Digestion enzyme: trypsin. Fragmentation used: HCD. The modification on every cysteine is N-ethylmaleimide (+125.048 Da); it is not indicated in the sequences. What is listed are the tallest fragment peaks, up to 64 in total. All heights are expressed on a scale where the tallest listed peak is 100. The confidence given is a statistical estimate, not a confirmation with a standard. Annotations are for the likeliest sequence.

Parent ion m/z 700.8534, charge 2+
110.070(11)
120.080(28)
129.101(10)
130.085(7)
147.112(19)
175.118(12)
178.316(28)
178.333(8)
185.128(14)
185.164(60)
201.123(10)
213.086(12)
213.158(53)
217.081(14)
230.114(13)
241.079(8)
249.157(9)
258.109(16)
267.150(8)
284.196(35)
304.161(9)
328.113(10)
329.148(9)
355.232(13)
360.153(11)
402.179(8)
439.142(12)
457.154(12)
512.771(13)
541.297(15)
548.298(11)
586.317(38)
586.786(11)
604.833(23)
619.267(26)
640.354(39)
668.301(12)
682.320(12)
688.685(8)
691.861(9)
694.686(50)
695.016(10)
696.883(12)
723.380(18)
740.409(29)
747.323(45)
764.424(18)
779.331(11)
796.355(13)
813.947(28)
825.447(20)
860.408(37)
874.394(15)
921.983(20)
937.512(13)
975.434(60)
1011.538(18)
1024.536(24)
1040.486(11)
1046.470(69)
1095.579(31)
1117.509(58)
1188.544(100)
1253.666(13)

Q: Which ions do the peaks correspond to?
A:
- 175.118: y1+
- 304.161: y2+
- 619.267: y5+
- 747.323: y6+
- 860.408: y7+
- 975.434: y8+
- 1046.470: y9+
- 1117.509: y10+
- 1188.544: y11+
- 213.158: b2+
- 284.196: b3+
- 355.232: b4+
- 541.297: b6+
- 764.424: b8-H2O+
- 185.164: a2+
- 185.128: internal LA
- 258.109: internal AAD

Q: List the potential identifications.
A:
1. VLAAADIQADEER | 99%